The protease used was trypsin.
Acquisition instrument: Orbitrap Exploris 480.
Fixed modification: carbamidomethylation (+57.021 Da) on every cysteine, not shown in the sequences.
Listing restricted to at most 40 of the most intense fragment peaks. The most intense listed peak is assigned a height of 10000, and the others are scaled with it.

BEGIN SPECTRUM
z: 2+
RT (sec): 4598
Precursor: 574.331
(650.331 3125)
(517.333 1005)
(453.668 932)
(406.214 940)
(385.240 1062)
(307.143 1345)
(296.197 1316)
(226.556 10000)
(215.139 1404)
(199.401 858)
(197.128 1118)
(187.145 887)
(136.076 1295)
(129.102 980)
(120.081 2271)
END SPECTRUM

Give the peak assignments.
imm. F at 120.081, y1-H2O at 129.102, a2 at 187.145, b2-H2O at 197.128, b2 at 215.139, b3-H2O at 296.197, y2 at 307.143, b4 at 385.240, y3 at 406.214, y5 at 650.331

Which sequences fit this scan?
* LTVAIPFVCK (99%)

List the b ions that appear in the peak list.
b2 and b4.

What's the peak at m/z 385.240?
m/z 385.240 is due to b4, that is, the first 4 residues (LTVA), charge 1+.